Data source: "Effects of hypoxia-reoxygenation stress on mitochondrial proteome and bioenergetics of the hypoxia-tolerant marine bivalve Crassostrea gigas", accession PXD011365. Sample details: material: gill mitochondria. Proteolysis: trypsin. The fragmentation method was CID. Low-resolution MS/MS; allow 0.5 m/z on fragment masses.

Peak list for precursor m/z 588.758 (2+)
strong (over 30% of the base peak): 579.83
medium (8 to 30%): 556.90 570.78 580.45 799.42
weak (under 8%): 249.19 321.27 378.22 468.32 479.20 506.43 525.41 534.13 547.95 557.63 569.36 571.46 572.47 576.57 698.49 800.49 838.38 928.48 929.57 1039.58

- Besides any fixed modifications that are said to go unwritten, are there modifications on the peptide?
  Yes. On the peptide: oxidation on M1.

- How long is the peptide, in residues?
  10 residues long.

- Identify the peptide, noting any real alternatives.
  M(ox)TETETFSSK
Reliability: very high
Competing matches: none found

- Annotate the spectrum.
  [(579.83, "prec-H2O(2+)"), (799.42, "y7"), (928.48, "y8"), (569.36, "y5"), (249.19, "b2"), (698.49, "y6"), (321.27, "y3"), (506.43, "y9-H2O(2+)"), (468.32, "y4"), (378.22, "b3"), (800.49, "y7 iso1"), (838.38, "b7-H2O"), (929.57, "y8 iso1"), (479.20, "b4")]

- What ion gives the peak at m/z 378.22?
  Peak at m/z 378.22, assigned b3: the first 3 residues (MTE), charge 1+.

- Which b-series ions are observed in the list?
  b2, b3 and b4.